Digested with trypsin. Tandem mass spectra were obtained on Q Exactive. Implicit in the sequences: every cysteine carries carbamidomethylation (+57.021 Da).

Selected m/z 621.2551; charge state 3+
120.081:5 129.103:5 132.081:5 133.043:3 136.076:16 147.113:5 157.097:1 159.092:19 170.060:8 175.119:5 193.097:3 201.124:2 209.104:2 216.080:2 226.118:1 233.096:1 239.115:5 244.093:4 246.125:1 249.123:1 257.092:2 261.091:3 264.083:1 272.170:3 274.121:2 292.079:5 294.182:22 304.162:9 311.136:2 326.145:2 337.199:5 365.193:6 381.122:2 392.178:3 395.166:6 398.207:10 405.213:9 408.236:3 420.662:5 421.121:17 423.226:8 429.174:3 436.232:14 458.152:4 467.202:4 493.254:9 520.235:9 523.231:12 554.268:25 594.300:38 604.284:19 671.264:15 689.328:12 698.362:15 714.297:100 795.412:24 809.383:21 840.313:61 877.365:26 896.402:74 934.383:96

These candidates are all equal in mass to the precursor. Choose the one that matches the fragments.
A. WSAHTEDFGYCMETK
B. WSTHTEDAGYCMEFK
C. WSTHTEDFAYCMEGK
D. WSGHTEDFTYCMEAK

B, peptide WSTHTEDAGYCMEFK.

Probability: 0.99
What each peak is: {"y5": 714.297, "y7": 934.383, "y6": 877.365, "y4": 554.268, "y2": 294.182, "imm W": 159.092, "int(CME)": 421.121, "imm Y": 136.076, "y3-18": 405.213, "y3": 423.226, "y1": 147.113, "imm F": 120.081, "int(CM)": 292.079, "y1-18": 129.103, "int(TH)": 239.115, "int(DAG)": 244.093, "imm C(cam)": 133.043, "int(ME)": 261.091, "b7^2": 429.174, "int(STH)": 326.145, "b2": 274.121, "int(GYC)": 381.122, "int(CM-28)": 264.083, "a2": 246.125, "int(ME-28)": 233.096}